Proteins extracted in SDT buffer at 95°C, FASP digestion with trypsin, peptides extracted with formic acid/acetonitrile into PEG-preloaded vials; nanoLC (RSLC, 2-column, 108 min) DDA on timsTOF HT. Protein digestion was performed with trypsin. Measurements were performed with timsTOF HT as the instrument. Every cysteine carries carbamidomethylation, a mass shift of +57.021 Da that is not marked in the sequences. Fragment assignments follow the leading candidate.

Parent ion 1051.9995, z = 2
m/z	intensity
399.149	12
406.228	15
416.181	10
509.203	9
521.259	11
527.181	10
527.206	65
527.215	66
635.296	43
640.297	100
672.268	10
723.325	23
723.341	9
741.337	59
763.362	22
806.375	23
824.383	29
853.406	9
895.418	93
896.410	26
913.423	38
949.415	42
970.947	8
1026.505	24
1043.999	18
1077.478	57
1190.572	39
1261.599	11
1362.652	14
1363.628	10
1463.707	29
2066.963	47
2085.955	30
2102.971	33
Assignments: 406.23 = y4+, 521.26 = y5+ +D, 635.30 = y6+ +N, 763.36 = y7+ +Q, 949.42 = y9+ +DA, 1077.48 = y10+ +Q, 1190.57 = y11+ +I, 1261.60 = y12+ +A, 1362.65 = y13+ +T, 1463.71 = y14+ +T, 399.15 = b4+, 527.21 = b5+ +Q, 640.30 = b6+ +L, 741.34 = b7+ +T, 913.42 = b9+ +TA, 1026.51 = b10+ +I, 723.34 = y14-H2O++, 509.20 = b5-H2O+, 723.33 = b7-H2O+, 824.38 = b8-H2O+, 895.42 = b9-H2O+, 896.41 = b9-NH3+, 2102.97 = prec+
Proposed sequence: [-17.0265]-QTADQLTTAIQDAQNDSATK
Chance of being right: 99%
Other contenders: none
Modifications: cyclisation to pyroglutamate on the N-terminus
Formula: C85H139N25O37
Calculated mass: 2101.9764 Da
Precursor error: +3.8 ppm
Matched intensity: 77%
Backbone bonds with an ion: 12 of 19
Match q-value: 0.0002
From protein: Internal (Core) protein (A0A6M4B765)
Protein positions: 836-855
Precursor neutral mass: 2101.984 Da
Order not fixed by the main ion series: Q1-D4, D12-A13, S17-K20